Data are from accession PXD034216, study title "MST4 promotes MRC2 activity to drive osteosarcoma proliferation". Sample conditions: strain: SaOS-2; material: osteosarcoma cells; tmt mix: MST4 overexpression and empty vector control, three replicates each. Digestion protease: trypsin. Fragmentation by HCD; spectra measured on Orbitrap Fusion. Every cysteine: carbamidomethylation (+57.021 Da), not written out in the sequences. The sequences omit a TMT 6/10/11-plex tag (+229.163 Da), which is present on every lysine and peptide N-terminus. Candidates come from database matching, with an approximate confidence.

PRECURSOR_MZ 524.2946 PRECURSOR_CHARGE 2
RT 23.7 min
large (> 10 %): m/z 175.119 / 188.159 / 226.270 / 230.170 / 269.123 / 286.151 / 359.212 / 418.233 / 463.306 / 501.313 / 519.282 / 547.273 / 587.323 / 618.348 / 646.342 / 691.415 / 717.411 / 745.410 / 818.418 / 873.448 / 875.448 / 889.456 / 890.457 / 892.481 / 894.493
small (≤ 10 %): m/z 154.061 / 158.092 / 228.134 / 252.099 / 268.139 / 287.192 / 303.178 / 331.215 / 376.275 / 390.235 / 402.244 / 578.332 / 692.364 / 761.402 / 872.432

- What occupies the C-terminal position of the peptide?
  Arginine (R)

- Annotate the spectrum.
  [(175.12, "y1"), (303.18, "y2"), (402.24, "y3"), (501.31, "y4"), (761.40, "y6"), (287.19, "b1"), (418.23, "b2"), (547.27, "b3"), (646.34, "b4"), (745.41, "b5"), (158.09, "y1-NH3"), (286.15, "y2-NH3"), (390.24, "a2"), (519.28, "a3"), (618.35, "a4"), (717.41, "a5"), (228.13, "int(VQ)"), (230.17, "whole tag")]

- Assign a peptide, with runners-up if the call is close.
  GMEVVQR
Reliability: confident

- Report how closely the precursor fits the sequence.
  From the calculated m/z, 524.2946, an error of +0.1 ppm follows.

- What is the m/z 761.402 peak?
  Peak m/z 761.402 -> y6: the last 6 residues (MEVVQR), charge 1+.

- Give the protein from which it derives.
  Peptidylprolyl isomerase domain and WD repeat-containing protein 1 (PPWD1, Q96BP3), residues 615 to 621.